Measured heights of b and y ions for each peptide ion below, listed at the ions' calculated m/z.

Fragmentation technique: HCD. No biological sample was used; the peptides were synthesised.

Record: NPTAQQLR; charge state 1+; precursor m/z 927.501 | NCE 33
175.119 (100) y1
212.103 (25) b2
288.203 (16) y2
313.151 (19) b3
384.188 (22) b4
416.262 (13) y3
512.246 (38) b5
544.320 (13) y4
615.357 (18) y5
640.305 (56) b6
716.405 (11) y6
753.389 (33) b7
813.458 (16) y7

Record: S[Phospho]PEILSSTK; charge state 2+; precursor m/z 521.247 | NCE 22
147.113 (9) y1
248.160 (3) y2
265.058 (12) b2
335.193 (13) y3
394.101 (18) b3
422.225 (41) y4
437.748 (70) y8²⁺
507.185 (18) b4
535.309 (94) y5
620.269 (4) b5
648.393 (100) y6
777.435 (36) y7
874.488 (15) y8

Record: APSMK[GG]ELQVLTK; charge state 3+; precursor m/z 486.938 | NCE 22
147.113 (17) y1
169.097 (20) b2
248.160 (23) y2
294.689 (9) y5²⁺
315.157 (12) b5²⁺
351.231 (9) y6²⁺
361.245 (26) y3
379.679 (15) b6²⁺
436.221 (34) b7²⁺
460.313 (63) y4
500.250 (31) b8²⁺
536.822 (19) y8²⁺
549.784 (18) b9²⁺
588.372 (86) y5
602.342 (16) y9²⁺
645.858 (100) y10²⁺
656.850 (7) b11²⁺
694.384 (49) y11²⁺
701.456 (35) y6
758.350 (21) b6
830.498 (22) y7

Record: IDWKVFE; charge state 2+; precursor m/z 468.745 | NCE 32
148.060 (62) y1
229.118 (78) b2
295.129 (61) y2
412.203 (27) y6²⁺
522.292 (89) y4
642.361 (27) b5
708.372 (100) y5
823.398 (62) y6

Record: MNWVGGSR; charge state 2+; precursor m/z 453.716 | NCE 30
175.119 (7) y1
246.091 (41) b2
319.172 (5) y3
376.194 (100) y4
432.170 (14) b3
475.262 (67) y5
661.342 (76) y6
775.385 (29) y7

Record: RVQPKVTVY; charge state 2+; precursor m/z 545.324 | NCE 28
182.081 (23) y1
256.177 (7) b2
281.150 (35) y2
305.195 (4) b5²⁺
354.729 (31) b6²⁺
382.197 (7) y3
384.235 (100) b3
405.253 (45) b7²⁺
454.787 (59) b8²⁺
481.288 (4) b4
609.383 (44) b5
706.413 (10) y6
708.452 (84) b6
809.499 (41) b7
908.568 (6) b8

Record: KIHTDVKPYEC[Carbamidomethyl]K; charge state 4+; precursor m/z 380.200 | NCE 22
307.143 (33) y2
348.655 (50) y5²⁺
379.245 (33) b3
380.518 (67) y9³⁺
457.896 (50) b11³⁺
462.236 (67) y7²⁺
463.899 (100) y11³⁺
519.750 (67) y8²⁺
570.274 (50) y9²⁺
696.302 (67) y5

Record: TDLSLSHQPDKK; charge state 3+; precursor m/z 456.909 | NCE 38
147.113 (92) y1
217.082 (92) b2
275.208 (100) y2
330.166 (4) b3
376.706 (15) y6²⁺
390.235 (10) y3
417.198 (2) b4
420.222 (21) y7²⁺
476.764 (9) y8²⁺
487.287 (75) y4
490.246 (1) b9²⁺
520.280 (36) y9²⁺
576.822 (8) y10²⁺
615.346 (6) y5
617.314 (1) b6
634.336 (3) y11²⁺
752.405 (11) y6
839.437 (25) y7
952.521 (6) y8
1039.553 (9) y9

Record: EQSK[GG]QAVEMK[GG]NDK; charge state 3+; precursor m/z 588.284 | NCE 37
147.113 (14) y1
258.108 (10) b2
262.140 (16) y2
309.664 (1) y4²⁺
345.140 (2) b3
358.172 (5) b5²⁺
375.184 (5) y5²⁺
376.183 (58) y3
393.691 (2) b6²⁺
618.321 (62) y4
694.335 (3) b10²⁺
715.337 (2) b5
749.361 (78) y5
751.357 (16) b11²⁺
753.372 (2) y11²⁺
786.374 (6) b6
878.404 (100) y6
977.472 (30) y7
1048.509 (24) y8
1176.568 (6) y9

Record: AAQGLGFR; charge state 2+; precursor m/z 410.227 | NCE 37
143.081 (34) b2
175.119 (54) y1
271.140 (2) b3
322.187 (15) y2
328.162 (2) b4
379.209 (76) y3
492.293 (24) y4
549.314 (100) y5
677.373 (30) y6
748.410 (7) y7

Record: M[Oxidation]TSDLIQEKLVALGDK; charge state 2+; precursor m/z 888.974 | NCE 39
147.113 (87) y1
249.090 (100) b2
262.140 (31) y2
319.161 (77) y3
432.245 (54) y4
451.149 (68) b4
503.282 (93) y5
564.233 (20) b5
602.351 (38) y6
715.435 (29) y7
843.530 (14) y8
972.572 (17) y9
1100.631 (22) y10
1213.715 (18) y11

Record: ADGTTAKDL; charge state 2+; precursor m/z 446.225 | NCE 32
132.102 (22) y1
187.071 (100) b2
244.093 (21) b3
247.129 (18) y2
274.158 (4) y5²⁺
345.140 (3) b4
375.224 (89) y3
446.188 (5) b5
446.261 (51) y4
547.309 (65) y5
648.356 (11) y6
705.378 (47) y7
760.347 (9) b8
820.405 (24) y8

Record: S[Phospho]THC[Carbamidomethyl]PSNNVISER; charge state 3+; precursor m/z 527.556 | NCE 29
175.119 (9) y1
252.642 (1) y4²⁺
304.162 (2) y2
391.194 (45) y3
489.660 (7) b8²⁺
504.278 (100) y4
539.195 (2) b9²⁺
566.143 (5) b4
603.346 (12) y5
717.389 (6) y6
750.228 (2) b6
831.432 (2) y7
864.271 (7) b7
978.314 (14) b8
1077.382 (2) b9

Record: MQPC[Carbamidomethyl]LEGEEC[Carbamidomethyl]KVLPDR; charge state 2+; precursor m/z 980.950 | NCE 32
175.119 (30) y1
260.106 (29) b2
290.146 (3) y2
387.199 (55) y3
500.283 (33) y4
599.351 (12) y5
722.859 (5) y12²⁺
727.446 (7) y6
802.874 (11) y13²⁺
851.400 (100) y14²⁺
887.477 (11) y7
1016.519 (15) y8
1145.562 (7) y9
1202.583 (49) y10
1331.626 (33) y11
1444.710 (23) y12
1604.741 (7) y13
1701.793 (44) y14